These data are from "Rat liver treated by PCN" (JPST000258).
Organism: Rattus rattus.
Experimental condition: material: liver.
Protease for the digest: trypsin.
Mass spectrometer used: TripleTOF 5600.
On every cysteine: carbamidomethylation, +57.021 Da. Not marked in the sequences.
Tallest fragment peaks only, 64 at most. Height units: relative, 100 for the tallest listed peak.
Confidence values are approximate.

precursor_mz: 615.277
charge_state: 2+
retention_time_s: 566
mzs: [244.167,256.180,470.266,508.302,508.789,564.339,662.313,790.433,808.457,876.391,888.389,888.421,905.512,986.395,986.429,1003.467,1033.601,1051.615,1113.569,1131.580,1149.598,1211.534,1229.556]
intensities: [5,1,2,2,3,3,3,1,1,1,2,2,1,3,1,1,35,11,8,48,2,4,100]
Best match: RVS(ph)RT(ph)PEPK
Confidence: 90%
PTMs: phosphorylation on S3 and phosphorylation on T5
Chemical formula: C45H82N16O20P2
Calculated mass: 1228.5367 Da
Bonds covered: 3 of 8
Observed mass: 1228.539 Da
Order taken from the database: R1-V2, S3-T5, P6-E7, P8-K9
Marked peaks:
  244.167 y2
  662.313 b5-98
  986.395 b7
  470.266 y4
  888.421 b7-98
  876.391 y7-98
  256.180 b2